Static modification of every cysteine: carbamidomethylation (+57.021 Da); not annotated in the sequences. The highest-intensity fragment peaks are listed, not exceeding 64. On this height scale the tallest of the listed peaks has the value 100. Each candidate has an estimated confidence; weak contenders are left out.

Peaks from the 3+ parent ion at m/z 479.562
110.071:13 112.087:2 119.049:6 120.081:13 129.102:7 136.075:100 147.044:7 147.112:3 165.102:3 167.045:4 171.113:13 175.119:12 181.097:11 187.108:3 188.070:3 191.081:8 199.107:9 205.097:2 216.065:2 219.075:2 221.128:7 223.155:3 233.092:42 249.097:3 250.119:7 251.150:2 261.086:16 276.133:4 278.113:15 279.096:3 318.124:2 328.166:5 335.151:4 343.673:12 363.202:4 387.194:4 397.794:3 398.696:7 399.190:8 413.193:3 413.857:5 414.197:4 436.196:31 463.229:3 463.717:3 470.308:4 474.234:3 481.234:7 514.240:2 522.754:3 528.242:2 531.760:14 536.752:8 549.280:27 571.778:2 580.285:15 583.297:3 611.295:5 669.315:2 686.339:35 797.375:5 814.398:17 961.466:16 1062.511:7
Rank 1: YNPTFQHITCR
Confidence in the match: 99%
Could also be: none
Mods: only the fixed ones
Molecular formula: C63H93N19O18S
Matched intensity: 75%
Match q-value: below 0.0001
Residues whose order the peaks leave open: Y1-N2
Annotation:
- immonium H, 110.071
- immonium R-NH3, 112.087
- immonium F, 120.081
- immonium Y, 136.075
- int(PT-CO), 171.113
- y1, 175.119
- int(PT-H2O), 181.097
- int(PT), 199.107
- int(HI-CO), 223.155
- a2, 250.119
- int(HI), 251.150
- b2-NH3, 261.086
- int(FQ), 276.133
- b2, 278.113
- y2-NH3, 318.124
- y2, 335.151
- y5(2+), 343.673
- y9(3+), 387.194
- y6-H2O(2+), 398.696
- y6-NH3(2+), 399.190
- int(FQH), 413.193
- y3, 436.196
- int(PTFQ), 474.234
- y7(2+), 481.234
- int(TFQH), 514.240
- y8-H2O(2+), 522.754
- y8(2+), 531.760
- y4, 549.280
- y9-NH3(2+), 571.778
- y9(2+), 580.285
- int(PTFQH), 611.295
- y5-NH3, 669.315
- y5, 686.339
- y6-NH3, 797.375
- y6, 814.398
- y7, 961.466
- y8, 1062.511

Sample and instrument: Peptides were generated by digestion with trypsin. These are HCD spectra acquired on Q Exactive.